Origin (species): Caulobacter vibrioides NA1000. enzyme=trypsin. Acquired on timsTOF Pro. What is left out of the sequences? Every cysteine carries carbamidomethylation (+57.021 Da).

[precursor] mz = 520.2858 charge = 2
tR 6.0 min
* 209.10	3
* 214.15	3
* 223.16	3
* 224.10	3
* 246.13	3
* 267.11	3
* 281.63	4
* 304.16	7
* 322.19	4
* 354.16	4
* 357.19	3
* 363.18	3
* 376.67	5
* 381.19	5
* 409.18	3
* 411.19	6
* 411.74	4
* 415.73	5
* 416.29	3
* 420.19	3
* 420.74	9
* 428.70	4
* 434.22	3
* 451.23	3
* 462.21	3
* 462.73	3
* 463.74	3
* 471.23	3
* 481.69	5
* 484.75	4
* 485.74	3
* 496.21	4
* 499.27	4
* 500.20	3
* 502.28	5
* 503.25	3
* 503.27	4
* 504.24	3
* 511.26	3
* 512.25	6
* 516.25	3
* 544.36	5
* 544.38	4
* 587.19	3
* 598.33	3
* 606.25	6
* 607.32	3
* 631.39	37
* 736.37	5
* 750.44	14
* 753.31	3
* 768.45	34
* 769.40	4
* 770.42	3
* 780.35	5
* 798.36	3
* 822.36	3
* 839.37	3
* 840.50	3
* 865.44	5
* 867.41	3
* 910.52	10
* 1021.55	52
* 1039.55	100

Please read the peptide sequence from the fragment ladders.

The precursor, m/z 520.2858 with charge state 2+, has neutral mass 1038.557 Da.

y series, C-terminal end first, starting from the mass of water plus a proton (19.018):
y(n) 416.29: +397.27 = a gap, not read here
y(n) 544.36: +128.07 = Q
y(n) 631.39: +87.03 = S
y(n) 768.45: +137.06 = H
y(n) 910.52: +142.07 = a mass that would fit A + A
What remains between the final y ion and the whole peptide (MH+)? 129.04 = E

The b-ion series, read from the N-terminus, with a start of 1.007 (one proton):
b(n) 409.18: +408.17 = a gap, not read here
b(n) 496.21: +87.03 = S
b(n) 865.44: +369.23 = a gap, not read here
How far from the last b ion to MH+ minus water? 156.11 = R

Joining the ladders at b 865.44 and y 416.29: 241.16 = perhaps L/I + Q (order unknown)

Sequence with mass gaps: E<gap 142.07>HSQ<gap 241.16>R.

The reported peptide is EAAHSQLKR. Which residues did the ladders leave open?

- AA: calculated 142.074, observed 142.07
- LK: calculated 241.179, observed 241.16
The peptide's calculated mass is 1038.557 Da.

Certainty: very high, 99%
Assignments: {"416.29": "y3", "544.36": "y4", "631.39": "y5", "768.45": "y6", "910.52": "y8", "409.18": "b4", "496.21": "b5", "865.44": "b8", "750.44": "y6-H2O", "411.74": "y7-NH3^2", "606.25": "b6-H2O", "381.19": "a4"}